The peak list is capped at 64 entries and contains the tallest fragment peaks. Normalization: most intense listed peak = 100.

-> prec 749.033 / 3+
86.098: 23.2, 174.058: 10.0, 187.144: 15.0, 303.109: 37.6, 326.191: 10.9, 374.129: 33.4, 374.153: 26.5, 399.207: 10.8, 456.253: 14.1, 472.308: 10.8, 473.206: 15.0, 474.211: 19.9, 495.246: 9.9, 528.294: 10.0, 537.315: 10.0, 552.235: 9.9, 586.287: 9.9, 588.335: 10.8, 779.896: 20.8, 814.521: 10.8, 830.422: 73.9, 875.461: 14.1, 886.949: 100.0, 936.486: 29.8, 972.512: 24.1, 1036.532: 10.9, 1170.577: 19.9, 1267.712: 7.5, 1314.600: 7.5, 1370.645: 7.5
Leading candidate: [Acetyl]-MEAVLTEELDEEEQLLRR
Confidence in the match: fairly confident, 90%
Chemical formula: C94H157N25O36S | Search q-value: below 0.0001 | Protein's organism: Homo sapiens | Measured neutral mass: 2244.077 Da | Order taken from the database: E2-A3, E7-R18
Peak assignments: imm(L/I) (86.098); b1 (174.058); b4 (473.206); b5 (586.287); y12++ (779.896); y13++ (830.422); y14++ (886.949); y15++ (936.486); y17++ (1036.532); y9-NH3 (1170.577)

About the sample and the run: The sample analysed here came from Homo sapiens. Recorded for this sample: strain: 201B7 induced pluripotent stem cell line (passage 32); material: cell lysate tryptic digest. Proteins were proteolysed with trypsin. Spectrometer: TripleTOF 5600.